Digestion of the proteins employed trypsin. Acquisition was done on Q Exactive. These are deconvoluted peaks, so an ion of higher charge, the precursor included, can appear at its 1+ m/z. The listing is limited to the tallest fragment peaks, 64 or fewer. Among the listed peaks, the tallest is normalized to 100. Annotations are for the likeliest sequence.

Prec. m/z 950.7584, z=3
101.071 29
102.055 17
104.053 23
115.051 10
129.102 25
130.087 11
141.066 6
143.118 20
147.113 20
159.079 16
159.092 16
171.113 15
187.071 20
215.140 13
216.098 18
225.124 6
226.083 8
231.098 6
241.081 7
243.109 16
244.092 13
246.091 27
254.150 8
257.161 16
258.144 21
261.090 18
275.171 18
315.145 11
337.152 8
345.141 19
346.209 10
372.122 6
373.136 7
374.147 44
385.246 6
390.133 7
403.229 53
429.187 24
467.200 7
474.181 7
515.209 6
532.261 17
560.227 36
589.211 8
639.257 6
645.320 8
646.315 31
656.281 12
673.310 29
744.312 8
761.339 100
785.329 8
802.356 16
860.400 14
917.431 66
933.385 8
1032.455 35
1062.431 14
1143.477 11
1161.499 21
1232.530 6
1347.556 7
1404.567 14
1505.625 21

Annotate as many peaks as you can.
101.071 -> imm. Q, 102.055 -> imm. E, 104.053 -> imm. M, 115.051 -> internal GG, 129.102 -> y1-H2O, 130.087 -> y1-NH3, 143.118 -> internal IG-CO, 147.113 -> y1, 159.092 -> imm. W, 171.113 -> internal IG, 187.071 -> internal GE, 215.140 -> internal IT, 216.098 -> internal TGG, 226.083 -> internal NE-H2O, 243.109 -> internal NQ, 244.092 -> internal NE, 246.091 -> b2, 261.090 -> internal EM, 315.145 -> y6-H2O^2, 345.141 -> internal TGGE, 372.122 -> internal EME-H2O, 373.136 -> internal GGEE, 374.147 -> b3, 385.246 -> internal IGIT, 390.133 -> internal EME, 429.187 -> internal NQW, 560.227 -> b4, 656.281 -> b5-NH3, 673.310 -> b5, 744.312 -> y7-NH3, 761.339 -> y7, 785.329 -> b6-NH3, 802.356 -> b6, 860.400 -> y8, 917.431 -> y9, 933.385 -> b7, 1032.455 -> y10, 1062.431 -> b8, 1143.477 -> y11-H2O, 1161.499 -> y11, 1232.530 -> b10, 1347.556 -> y13, 1404.567 -> y14, 1505.625 -> y15

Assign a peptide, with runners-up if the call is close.
MNQWLEMEIGITGGEEDGVNNEAADK, 0.99